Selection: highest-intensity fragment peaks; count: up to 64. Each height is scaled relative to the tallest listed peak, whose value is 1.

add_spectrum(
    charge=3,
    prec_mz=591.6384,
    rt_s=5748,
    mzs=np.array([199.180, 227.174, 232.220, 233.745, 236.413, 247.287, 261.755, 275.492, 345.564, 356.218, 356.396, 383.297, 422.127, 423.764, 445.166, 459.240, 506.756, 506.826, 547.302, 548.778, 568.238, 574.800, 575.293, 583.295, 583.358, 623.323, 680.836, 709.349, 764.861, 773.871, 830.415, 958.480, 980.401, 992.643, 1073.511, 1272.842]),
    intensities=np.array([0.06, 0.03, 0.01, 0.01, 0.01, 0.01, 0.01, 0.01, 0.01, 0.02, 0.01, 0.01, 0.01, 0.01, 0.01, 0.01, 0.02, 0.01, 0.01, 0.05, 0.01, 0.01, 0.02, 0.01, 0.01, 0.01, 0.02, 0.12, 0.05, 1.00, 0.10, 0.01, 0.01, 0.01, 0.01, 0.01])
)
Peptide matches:
1. IIEGDLERTEERAEL | strong
Mods: none
Theoretical neutral mass: 1771.8952 Da
Precursor mass error: -1.0 ppm
Intensity explained: 79%
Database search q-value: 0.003
Source protein: Tropomyosin alpha-3 chain (TPM3, P06753)
Protein positions: 172-186
Organism: Homo sapiens
Observed mass: 1771.893 Da
Residues the ladder does not order: L6-L15
Peak assignments:
* 773.87 = y13^2
* 709.35 = y12^2
* 830.42 = y14^2
* 199.18 = a2
* 764.86 = y13-H2O^2
* 227.17 = b2
* 356.22 = b3
* 680.84 = y11^2
* 623.32 = y10^2

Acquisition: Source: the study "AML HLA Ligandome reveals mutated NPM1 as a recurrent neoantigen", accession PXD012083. Sample source (organism): Homo sapiens. Digestion: none; peptides measured without protease treatment. Peptide fragmentation: CID.